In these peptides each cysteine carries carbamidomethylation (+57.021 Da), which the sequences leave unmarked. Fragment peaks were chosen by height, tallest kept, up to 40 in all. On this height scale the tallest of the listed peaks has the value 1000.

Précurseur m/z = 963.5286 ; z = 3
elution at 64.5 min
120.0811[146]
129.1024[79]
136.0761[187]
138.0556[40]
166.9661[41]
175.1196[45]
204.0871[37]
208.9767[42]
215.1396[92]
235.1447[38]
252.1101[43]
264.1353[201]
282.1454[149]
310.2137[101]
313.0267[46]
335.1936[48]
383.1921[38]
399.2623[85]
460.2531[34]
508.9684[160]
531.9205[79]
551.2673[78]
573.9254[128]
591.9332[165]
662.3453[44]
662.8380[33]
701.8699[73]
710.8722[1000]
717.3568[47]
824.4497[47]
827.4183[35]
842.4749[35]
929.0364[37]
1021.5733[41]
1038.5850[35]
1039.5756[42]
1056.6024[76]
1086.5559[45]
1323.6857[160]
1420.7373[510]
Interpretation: ITIAIN[Deamidated]NTLTPTTLPPGTIQYLTDTSK
Reliability: low
Competing matches: ITIAINN[Deamidated]TLTPTTLPPGTIQYLTDTSK [low]
Measured neutral mass: 2887.564 Da
Identified fragments, assuming the first:
710.8722  y13++
1420.7373  y13
136.0761  imm(Y)
1323.6857  y12
310.2137  b3-H2O
215.1396  b2
399.2623  b4
129.1024  y1-H2O
551.2673  y5
1056.6024  b10
701.8699  y13-H2O++
335.1936  y3
824.4497  b8-H2O
662.3453  y12++
1039.5756  b10-NH3
1038.5850  b10-H2O
827.4183  y7

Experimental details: In terms of species, the sample is from Homo sapiens. The sample was digested using trypsin. Acquired with HCD fragmentation.